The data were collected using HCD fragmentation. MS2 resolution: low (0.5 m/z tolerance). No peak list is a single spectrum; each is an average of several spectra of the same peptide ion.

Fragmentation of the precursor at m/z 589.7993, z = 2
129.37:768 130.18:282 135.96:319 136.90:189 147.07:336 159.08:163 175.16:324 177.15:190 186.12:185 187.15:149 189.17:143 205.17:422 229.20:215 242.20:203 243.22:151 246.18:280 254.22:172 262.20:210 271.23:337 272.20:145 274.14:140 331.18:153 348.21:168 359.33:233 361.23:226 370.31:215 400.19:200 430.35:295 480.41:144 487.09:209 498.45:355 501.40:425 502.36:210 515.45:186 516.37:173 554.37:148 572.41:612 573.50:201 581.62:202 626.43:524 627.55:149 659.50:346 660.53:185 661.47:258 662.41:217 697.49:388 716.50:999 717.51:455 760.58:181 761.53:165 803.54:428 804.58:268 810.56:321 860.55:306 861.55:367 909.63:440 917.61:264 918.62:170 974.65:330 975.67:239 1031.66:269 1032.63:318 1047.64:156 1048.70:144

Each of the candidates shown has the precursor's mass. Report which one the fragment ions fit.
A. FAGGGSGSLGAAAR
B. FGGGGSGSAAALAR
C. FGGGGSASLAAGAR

Answer B: FGGGGSGSAAALAR. b and y ions matched to peaks: 5 for A, 16 for B and 12 for C.

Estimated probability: 0.99
Annotated peaks: y_1 (175.16) | a_2 (177.15) | b_2 (205.17) | y_2-NH3 (229.20) | y_2 (246.18) | b_3 (262.20) | a_5 (348.21) | y_3 (359.33) | y_4 (430.35) | y_5 (501.40) | y_6-H2O (554.37) | y_6 (572.41) | y_6 13C (573.50) | y_7 (659.50) | y_7 13C (660.53) | y_8 (716.50) | y_8 13C (717.51) | y_9 (803.54) | y_9 13C (804.58) | y_10 (860.55) | y_11 (917.61) | y_11 13C (918.62) | y_12 (974.65) | y_12 13C (975.67) | y_13 (1031.66)